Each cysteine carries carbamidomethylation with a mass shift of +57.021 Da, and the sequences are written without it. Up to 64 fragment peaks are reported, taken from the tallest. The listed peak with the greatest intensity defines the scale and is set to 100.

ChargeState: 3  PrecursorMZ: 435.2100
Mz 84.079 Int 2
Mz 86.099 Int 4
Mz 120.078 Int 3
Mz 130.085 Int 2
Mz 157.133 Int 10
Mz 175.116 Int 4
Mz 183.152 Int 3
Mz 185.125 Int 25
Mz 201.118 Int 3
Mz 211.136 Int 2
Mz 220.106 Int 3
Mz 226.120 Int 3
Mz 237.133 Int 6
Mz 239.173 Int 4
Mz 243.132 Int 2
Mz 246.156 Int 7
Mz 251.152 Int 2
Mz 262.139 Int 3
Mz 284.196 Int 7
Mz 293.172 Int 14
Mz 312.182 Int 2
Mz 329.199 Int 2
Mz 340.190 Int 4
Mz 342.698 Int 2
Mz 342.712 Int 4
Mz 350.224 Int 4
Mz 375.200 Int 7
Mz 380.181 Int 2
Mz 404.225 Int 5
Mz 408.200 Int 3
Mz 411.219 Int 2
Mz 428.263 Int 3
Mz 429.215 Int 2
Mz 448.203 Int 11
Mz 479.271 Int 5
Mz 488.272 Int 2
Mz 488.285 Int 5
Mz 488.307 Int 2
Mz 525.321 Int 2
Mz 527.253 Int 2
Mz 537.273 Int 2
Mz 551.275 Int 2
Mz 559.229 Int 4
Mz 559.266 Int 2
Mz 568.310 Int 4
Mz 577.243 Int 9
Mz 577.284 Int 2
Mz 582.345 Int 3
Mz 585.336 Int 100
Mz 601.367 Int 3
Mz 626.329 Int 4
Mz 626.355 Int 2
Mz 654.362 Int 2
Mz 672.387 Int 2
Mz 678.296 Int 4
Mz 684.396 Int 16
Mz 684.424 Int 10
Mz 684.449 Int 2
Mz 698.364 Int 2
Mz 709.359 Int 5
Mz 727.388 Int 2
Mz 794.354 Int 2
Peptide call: VHIEFTEGEDK - 0.99
Monoisotopic mass: 1302.6092 Da
Precursor error: -0.8 ppm
Intensity explained: 17%
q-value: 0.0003
Protein's organism: Homo sapiens
Order not shown by the fragments: V1-H2, E4-F5, G8-E9, D10-K11
Fragment ions: 86.099 imm(L/I) | 120.078 imm(F) | 130.085 y1-NH3 | 237.133 b2 | 262.139 y2 | 350.224 b3 | 429.215 p-H2O+++ | 448.203 y4 | 559.229 y5-H2O | 577.243 y5 | 626.329 b5 | 678.296 y6 | 709.359 b6-H2O | 727.388 b6

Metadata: Taxon: Homo sapiens. Recorded for this sample: material: induced pluripotent stem cells; strain: 32R1-P32. The digesting enzyme was trypsin. MS/MS acquired on TripleTOF 5600.